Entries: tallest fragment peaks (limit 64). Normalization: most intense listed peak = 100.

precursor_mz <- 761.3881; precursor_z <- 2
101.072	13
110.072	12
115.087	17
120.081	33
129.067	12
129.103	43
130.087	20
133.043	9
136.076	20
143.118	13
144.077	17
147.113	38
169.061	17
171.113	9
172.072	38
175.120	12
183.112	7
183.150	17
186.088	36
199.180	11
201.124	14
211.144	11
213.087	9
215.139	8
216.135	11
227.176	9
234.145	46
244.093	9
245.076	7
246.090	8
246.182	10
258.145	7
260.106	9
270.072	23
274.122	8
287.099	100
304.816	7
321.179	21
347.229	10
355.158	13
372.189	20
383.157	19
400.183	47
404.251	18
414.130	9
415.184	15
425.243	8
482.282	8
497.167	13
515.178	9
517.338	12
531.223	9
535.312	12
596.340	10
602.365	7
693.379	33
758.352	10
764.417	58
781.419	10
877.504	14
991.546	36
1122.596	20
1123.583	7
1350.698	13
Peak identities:
- 101.072: Imm-Q
- 129.067: int AG
- 129.103: y1-H2O+
- 130.087: y1-NH3+
- 144.077: a1+
- 147.113: y1+
- 172.072: b1+
- 183.112: int LS-H2O
- 201.124: int LS
- 215.139: int TL
- 216.135: y2-H2O+
- 234.145: y2+
- 246.090: int MN
- 270.072: b2-NH3+
- 287.099: b2+
- 321.179: y3+
- 372.189: a3+
- 383.157: b3-NH3+
- 400.183: b3+
- 531.223: b4+
- 535.312: y5+
- 693.379: y7+
- 758.352: b6+
- 764.417: y8+
- 877.504: y9+
- 991.546: y10+
- 1122.596: y11+
- 1350.698: y13+
Peptide candidates: {"[Carbamyl]-QDLMNIAGTTLSSK": "90%"}
PTMs: carbamylation on the N-terminus
Calculated mass: 1520.7505 Da
Explained intensity: 62%
Bonds covered: 11 of 13
Precursor neutral mass: 1520.762 Da
Order taken from the database: G8-T9, T10-L11

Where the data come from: Sample organism: Homo sapiens. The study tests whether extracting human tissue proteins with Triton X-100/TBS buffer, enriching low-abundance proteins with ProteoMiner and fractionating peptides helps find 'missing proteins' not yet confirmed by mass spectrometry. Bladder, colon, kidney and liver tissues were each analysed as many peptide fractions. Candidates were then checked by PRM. Experimental condition: material: liver tissue; method: LC-MS/MS, Q Exactive HF. Enzyme: trypsin. Fragmentation = HCD.